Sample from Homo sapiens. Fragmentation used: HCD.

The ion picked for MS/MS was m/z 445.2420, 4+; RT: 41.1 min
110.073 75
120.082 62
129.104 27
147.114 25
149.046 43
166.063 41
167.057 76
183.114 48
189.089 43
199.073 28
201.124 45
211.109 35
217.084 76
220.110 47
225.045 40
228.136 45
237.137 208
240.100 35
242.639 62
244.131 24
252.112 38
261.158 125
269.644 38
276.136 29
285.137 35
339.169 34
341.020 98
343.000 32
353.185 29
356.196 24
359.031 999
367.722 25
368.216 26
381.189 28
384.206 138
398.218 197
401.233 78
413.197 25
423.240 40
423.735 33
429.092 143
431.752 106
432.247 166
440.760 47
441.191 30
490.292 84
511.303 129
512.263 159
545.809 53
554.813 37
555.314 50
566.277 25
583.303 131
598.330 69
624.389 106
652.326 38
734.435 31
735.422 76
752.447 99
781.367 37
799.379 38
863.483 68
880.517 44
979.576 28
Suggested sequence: VHFQASEVQQLLHNK
How sure: confident, 99%
PTMs: none | Calculated monoisotopic mass: 1776.9271 Da | Precursor error: +6.6 ppm | Intensity explained: 55% | Bonds covered: 13 of 14 | Taxon: Homo sapiens | Observed mass: 1776.939 Da | Order taken from the database: V1-H2
Marked peaks: imm H 110.07 | imm F 120.08 | y1-H2O+ 129.10 | y1+ 147.11 | SE-CO internal 189.09 | SE-H2O internal 199.07 | SE internal 217.08 | VQ internal 228.14 | b2+ 237.14 | y2-NH3+ 244.13 | HN internal 252.11 | y2+ 261.16 | FQ internal 276.14 | HF internal 285.14 | VQQ internal 356.20 | y6-NH3++ 368.22 | y3-NH3+ 381.19 | b3+ 384.21 | y3+ 398.22 | HFQ internal 413.20 | y7-NH3++ 432.25 | y7++ 440.76 | y8++ 490.29 | y4+ 511.30 | b4+ 512.26 | y9-H2O++ 545.81 | y9++ 554.81 | y9++ 13C 555.31 | b5-NH3+ 566.28 | b5+ 583.30 | y10++ 598.33 | y5+ 624.39 | b6-H2O+ 652.33 | y6-NH3+ 735.42 | y6+ 752.45 | b7-H2O+ 781.37 | b7+ 799.38 | y7-NH3+ 863.48 | y8+ 979.58